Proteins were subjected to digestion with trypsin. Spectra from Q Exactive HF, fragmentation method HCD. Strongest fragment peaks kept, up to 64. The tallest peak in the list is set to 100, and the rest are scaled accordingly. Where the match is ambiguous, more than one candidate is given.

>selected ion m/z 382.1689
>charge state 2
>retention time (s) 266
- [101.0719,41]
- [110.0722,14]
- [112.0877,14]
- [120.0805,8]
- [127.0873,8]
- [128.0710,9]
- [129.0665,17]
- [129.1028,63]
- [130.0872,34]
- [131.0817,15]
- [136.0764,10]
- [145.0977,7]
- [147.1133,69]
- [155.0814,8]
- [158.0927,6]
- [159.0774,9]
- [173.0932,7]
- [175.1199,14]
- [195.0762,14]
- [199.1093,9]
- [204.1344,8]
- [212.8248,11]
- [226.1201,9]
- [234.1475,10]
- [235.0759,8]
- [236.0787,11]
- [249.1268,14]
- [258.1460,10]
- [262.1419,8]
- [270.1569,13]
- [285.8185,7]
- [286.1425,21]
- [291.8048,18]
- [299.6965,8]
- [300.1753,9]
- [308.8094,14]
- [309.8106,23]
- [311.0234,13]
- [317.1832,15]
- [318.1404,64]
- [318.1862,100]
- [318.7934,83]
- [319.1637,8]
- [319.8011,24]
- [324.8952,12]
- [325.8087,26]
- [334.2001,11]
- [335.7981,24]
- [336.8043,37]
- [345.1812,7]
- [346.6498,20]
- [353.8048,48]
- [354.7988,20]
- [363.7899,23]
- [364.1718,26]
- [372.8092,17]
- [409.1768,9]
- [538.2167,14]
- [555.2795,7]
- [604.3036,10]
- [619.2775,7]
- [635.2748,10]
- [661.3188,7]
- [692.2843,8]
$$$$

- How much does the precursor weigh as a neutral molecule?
  Neutral mass: 762.323 Da; formula: (m/z − 1.00728) × 2.

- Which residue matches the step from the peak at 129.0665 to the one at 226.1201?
  Taking the difference yields 97.0536, in agreement with proline (P), residue mass 97.0528.

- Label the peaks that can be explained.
  - 147.1133: y1 +K
- 262.1419: y2 +D
- 409.1768: y3 +M[Oxidation]
- 538.2167: y4 +E
- 635.2748: y5 +P
- 318.1404: y5²⁺
- 346.6498: y6²⁺ +G
- 129.0665: b2 +AG
- 226.1201: b3 +P
- 129.1028: y1-H2O
- 130.0872: y1-NH3
- 345.1812: y3-CH4SO
- 286.1425: y5-CH4SO²⁺
- 101.0719: a2

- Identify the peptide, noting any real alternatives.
  AGPEM[Oxidation]DK
ID confidence: 99%